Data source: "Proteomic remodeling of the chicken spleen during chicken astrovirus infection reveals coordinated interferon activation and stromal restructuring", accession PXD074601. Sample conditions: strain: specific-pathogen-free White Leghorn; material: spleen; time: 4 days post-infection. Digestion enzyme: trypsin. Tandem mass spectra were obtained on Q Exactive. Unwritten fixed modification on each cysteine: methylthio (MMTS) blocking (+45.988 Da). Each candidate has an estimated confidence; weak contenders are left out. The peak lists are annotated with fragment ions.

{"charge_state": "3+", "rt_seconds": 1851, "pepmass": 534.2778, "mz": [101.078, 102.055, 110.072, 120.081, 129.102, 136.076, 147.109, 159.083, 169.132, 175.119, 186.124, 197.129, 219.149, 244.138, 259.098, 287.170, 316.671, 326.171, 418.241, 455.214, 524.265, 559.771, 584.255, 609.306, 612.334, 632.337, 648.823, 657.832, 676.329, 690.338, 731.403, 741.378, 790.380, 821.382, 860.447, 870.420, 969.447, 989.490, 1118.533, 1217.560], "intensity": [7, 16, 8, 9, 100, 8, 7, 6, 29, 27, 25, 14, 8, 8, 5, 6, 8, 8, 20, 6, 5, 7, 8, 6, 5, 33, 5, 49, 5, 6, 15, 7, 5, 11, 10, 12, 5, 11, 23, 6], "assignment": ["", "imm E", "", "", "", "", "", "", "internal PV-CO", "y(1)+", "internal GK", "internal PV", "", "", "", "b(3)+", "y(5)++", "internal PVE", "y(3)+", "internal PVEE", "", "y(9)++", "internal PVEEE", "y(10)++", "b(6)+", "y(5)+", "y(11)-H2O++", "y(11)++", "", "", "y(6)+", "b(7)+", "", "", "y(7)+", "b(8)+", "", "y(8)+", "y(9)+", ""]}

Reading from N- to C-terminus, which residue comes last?
Arginine, R.

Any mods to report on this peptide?
No modification to report.

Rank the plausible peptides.
- TGKPVEEEVVDKDR - 99%

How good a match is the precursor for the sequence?
The calculated m/z is 534.2774, so the error is +0.7 ppm.

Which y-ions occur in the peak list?
y1, y3, y5, y6, y7, y8, y9, y10 and y11.

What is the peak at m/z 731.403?
m/z 731.403 represents y(6)+, namely the last 6 residues (VVDKDR), charge 1+.

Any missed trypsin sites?
1, C-terminal to K12.